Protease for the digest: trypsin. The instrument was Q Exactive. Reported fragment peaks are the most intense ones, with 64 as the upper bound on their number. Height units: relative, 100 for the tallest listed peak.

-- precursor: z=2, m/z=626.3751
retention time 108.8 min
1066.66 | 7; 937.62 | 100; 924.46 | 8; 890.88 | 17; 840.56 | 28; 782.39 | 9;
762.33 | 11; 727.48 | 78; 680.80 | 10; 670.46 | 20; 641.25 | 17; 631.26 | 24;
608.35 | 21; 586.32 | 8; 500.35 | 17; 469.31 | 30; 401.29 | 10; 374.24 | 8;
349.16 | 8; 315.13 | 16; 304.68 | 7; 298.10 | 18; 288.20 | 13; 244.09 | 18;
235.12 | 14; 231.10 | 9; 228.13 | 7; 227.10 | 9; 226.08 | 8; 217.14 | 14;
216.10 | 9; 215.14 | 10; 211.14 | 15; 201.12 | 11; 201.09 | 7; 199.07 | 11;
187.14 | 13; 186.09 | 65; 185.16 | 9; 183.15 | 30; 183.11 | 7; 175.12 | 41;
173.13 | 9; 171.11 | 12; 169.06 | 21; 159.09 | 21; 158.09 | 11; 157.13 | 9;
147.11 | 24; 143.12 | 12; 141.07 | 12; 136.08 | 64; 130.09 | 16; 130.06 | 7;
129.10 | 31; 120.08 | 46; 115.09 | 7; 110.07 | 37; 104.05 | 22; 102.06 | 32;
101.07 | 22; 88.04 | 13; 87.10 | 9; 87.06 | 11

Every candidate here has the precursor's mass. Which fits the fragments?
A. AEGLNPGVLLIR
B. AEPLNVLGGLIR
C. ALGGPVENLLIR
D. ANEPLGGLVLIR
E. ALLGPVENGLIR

Answer: D

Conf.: very strong
Fragment ions: 175.12 [y1] | 288.20 [y2] | 401.29 [y3] | 500.35 [y4] | 670.46 [y6] | 727.48 [y7] | 840.56 [y8] | 937.62 [y9] | 469.31 [y9^2] | 1066.66 [y10] | 186.09 [b2] | 315.13 [b3] | 169.06 [b2-NH3] | 298.10 [b3-NH3] | 158.09 [a2] | 228.13 [int LGG] | 87.06 [imm(N)] | 102.06 [imm(E)]